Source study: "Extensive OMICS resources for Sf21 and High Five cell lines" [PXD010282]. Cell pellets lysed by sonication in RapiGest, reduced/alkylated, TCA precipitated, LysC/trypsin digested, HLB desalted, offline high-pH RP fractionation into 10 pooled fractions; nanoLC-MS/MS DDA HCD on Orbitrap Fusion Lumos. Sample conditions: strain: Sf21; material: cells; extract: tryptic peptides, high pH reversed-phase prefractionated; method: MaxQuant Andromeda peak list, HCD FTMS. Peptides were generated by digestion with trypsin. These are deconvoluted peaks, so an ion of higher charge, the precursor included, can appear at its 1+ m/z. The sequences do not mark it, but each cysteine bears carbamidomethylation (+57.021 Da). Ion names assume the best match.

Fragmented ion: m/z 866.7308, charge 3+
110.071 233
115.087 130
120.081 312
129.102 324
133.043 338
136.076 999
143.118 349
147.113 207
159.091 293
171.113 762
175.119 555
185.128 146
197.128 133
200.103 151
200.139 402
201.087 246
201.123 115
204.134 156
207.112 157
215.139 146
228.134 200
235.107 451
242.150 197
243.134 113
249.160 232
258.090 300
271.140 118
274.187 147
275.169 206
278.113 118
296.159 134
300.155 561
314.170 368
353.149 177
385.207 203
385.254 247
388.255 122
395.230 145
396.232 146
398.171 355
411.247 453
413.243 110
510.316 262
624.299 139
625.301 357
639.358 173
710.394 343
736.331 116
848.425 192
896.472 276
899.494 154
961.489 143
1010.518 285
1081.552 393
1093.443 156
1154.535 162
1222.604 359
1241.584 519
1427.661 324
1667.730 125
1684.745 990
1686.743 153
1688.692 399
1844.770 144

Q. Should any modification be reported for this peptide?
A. Modifications to report: none.

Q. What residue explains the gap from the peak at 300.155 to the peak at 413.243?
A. The peaks are 113.088 apart, matching leucine or isoleucine (L/I) with residue mass 113.084.

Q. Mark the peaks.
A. y1 175.119 | y2 274.187 | y3 411.247 | y4 510.316 | y5 639.358 | y6 710.394 | y7 896.472 | y8 1010.518 | y9 1081.552 | y10 1241.584 | y11 1427.661 | y13 1684.745 | y14 1844.770 | b2 171.113 | b3 300.155 | b4 413.243 | y13-17 1667.730 | b4-18 395.230 | a2 143.118 | int(LA) 185.128 | int(AAG) 200.103 | int(AE) 201.087 | int(EL-28) 215.139 | int(EL) 243.134 | int(CP) 258.090 | int(AAAG) 271.140 | int(AEL-18) 296.159 | int(AEL) 314.170 | int(AELA) 385.207 | imm. H 110.071 | imm. C(cam) 133.043 | imm. W 159.091

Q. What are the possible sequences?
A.
- VAELAAAGACPCWCANWAEVHVR	firm, 99%

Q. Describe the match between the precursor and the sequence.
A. The calculated m/z comes out at 866.7315, for an error of -0.8 ppm.

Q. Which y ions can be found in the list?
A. y1, y2, y3, y4, y5, y6, y7, y8, y9, y10, y11, y13 and y14.

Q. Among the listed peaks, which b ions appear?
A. b2, b3 and b4.